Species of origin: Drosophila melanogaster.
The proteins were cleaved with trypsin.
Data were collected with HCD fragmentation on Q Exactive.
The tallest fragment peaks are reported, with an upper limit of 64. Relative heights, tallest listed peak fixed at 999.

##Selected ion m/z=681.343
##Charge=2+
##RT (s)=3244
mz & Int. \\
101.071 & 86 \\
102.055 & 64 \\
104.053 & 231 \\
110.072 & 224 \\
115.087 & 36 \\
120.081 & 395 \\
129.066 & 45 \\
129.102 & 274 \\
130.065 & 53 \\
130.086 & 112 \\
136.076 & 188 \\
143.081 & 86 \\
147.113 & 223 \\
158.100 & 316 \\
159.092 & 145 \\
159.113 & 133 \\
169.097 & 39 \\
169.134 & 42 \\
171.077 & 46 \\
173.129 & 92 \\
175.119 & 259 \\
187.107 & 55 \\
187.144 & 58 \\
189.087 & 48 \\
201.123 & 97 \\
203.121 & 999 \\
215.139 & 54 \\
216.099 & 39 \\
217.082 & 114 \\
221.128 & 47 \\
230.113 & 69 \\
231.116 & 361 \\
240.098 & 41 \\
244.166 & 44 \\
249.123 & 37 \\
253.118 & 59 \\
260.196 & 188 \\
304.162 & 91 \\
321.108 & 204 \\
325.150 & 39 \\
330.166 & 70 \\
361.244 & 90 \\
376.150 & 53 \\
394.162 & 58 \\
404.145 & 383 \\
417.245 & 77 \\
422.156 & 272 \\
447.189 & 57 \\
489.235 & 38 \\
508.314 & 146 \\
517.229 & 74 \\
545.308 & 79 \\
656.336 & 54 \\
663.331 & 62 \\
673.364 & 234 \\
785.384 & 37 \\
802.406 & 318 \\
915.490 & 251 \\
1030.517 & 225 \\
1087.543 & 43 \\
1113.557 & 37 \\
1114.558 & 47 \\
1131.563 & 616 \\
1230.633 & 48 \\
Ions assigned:
203.12,a2
1131.56,y9
231.12,b2
802.41,y6
175.12,y1
915.49,y7
673.36,y5
104.05,imm(M)
1030.52,y8
217.08,int(TD)
201.12,int(VT)
173.13,int(VT-CO)
304.16,y2
101.07,imm(Q)
545.31,y4
417.25,y3
330.17,int(TDL)
102.06,imm(E)
447.19,b4
656.34,y5-NH3
1230.63,y10
189.09,int(TD-CO)
1114.56,y9-H2O isotope
1113.56,y9-H2O
785.38,y6-NH3
Matches:
  MVTDLEQQIER (99%)
Mods: none | Calculated mass: 1360.6657 Da | Cleavages seen: 10 of 10 | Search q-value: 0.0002